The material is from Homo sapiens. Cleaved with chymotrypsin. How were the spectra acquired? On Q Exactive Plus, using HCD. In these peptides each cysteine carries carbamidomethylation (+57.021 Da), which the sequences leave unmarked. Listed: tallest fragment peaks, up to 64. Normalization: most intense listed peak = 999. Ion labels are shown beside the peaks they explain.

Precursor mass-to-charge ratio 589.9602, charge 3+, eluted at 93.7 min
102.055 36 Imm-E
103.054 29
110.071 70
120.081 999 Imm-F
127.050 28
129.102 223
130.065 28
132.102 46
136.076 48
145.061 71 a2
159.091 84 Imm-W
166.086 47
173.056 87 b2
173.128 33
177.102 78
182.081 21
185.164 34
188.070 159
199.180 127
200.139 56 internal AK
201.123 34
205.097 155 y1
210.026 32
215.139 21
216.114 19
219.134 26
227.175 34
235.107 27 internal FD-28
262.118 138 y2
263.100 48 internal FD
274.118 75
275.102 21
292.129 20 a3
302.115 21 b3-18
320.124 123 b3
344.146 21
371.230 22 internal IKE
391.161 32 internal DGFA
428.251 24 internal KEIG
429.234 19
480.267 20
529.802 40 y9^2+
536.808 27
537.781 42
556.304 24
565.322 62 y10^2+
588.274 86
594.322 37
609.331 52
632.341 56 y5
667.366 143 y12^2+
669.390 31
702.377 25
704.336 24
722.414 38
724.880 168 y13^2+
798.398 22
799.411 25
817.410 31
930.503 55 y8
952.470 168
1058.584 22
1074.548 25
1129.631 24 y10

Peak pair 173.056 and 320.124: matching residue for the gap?
The spacing comes out at 147.068. That corresponds to phenylalanine (F), residue mass 147.068.

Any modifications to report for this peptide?
No reportable modification.

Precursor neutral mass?
1766.859 Da, from (m/z − 1.00728) × 3.

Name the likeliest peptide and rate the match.
DGFDGFAKGQIKEIGW
Confidence in the match: high, 99%

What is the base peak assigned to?
m/z 120.081 represents Imm-F, namely the immonium ion of phenylalanine.

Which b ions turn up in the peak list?
b2 and b3.

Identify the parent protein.
ATP-dependent 6-phosphofructokinase, platelet type (PFKP, Q01813), residues 448 to 463.

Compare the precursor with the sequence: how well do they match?
The m/z calculates to 589.9615, so the error is -2.3 ppm.